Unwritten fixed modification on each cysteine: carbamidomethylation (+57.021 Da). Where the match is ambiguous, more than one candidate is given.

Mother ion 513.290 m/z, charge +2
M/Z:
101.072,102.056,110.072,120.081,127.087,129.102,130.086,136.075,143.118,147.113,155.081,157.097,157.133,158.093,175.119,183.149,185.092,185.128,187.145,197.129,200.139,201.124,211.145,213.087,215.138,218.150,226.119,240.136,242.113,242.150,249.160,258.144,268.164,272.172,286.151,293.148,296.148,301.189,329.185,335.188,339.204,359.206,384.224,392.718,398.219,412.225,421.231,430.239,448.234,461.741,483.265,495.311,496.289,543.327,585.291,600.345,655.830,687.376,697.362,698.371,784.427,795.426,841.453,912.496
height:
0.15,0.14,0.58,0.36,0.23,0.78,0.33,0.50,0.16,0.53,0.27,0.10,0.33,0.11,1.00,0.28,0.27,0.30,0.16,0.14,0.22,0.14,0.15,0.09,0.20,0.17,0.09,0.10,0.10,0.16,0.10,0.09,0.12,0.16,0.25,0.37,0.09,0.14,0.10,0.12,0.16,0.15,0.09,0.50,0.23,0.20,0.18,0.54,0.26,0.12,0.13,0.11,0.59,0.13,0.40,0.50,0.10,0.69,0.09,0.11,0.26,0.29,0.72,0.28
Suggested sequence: LAGPSGLASPR
Estimated confidence: near certain
Not ruled out: -
Formula: C44H76N14O14
Monoisotopic mass: 1024.5665 Da
Matched intensity: 49%
Bonds covered: 10 of 10
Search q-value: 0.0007
From protein: SH3 and multiple ankyrin repeat domains protein 3 (Shank3, Q4ACU6)
Residues the ladder does not order: none
Matched peaks: y(1) = 175.119; y(9) = 841.453; y(7) = 687.376; y(4) = 430.239; y(6) = 600.345; y(8)²⁺ = 392.718; a(2) = 157.133; b(2) = 185.128; y(10) = 912.496; int(GP) = 155.081; int(PS) = 185.092; y(8) = 784.427; y(10)-NH3²⁺ = 448.234; int(GP-CO) = 127.087; y(4)-H2O = 412.225; y(9)²⁺ = 421.231; b(4) = 339.204; b(3) = 242.150; y(2) = 272.172; y(3) = 359.206; y(5) = 543.327; b(6) = 483.265; y(7)-H2O²⁺ = 335.188; y(1)-NH3 = 158.093; int(GPS) = 242.113; int(SGL-H2O) = 240.136; int(PS-CO) = 157.097; int(SGL) = 258.144; int(AGP) = 226.119

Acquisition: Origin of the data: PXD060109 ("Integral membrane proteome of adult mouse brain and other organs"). Species: Mus musculus. Experimental condition: genotype: wild type; material: lung; extract: integral membrane fraction (carbonate-extracted); time: adult. Proteolysis: trypsin.